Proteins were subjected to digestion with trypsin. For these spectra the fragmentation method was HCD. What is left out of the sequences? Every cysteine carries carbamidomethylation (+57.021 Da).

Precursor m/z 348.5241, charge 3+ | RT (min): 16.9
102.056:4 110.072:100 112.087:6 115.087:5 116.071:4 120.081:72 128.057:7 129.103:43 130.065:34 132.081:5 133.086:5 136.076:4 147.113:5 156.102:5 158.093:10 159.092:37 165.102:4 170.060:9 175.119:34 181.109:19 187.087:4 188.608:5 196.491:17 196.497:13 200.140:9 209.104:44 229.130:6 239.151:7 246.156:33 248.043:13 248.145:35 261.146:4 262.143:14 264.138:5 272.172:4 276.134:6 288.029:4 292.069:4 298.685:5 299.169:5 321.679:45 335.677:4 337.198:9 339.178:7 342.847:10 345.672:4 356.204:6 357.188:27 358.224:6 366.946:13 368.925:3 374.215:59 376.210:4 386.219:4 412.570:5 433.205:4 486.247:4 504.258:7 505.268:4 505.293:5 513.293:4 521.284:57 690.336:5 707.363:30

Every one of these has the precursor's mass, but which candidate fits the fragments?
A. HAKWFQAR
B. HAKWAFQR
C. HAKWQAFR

It's A: HAKWFQAR.

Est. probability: 0.99
Matched peaks:
immonium H	110.072
immonium F	120.081
y3	374.215
y4	521.284
b2	209.104
immonium W	159.092
y1	175.119
y2	246.156
y5	707.363
y3-NH3	357.188
a2	181.109
b4++	262.143
parent-NH3+++	342.847
y1-NH3	158.093
b3	337.198
AK internal	200.140
y4-NH3	504.258
y3-H2O	356.204
y2-NH3	229.130
FQ internal	276.134
immonium R-NH3	112.087
y5-NH3	690.336
AKW internal	386.219
b4-H2O	505.268
y5-NH3++	345.672
y4++	261.146
b5++	335.677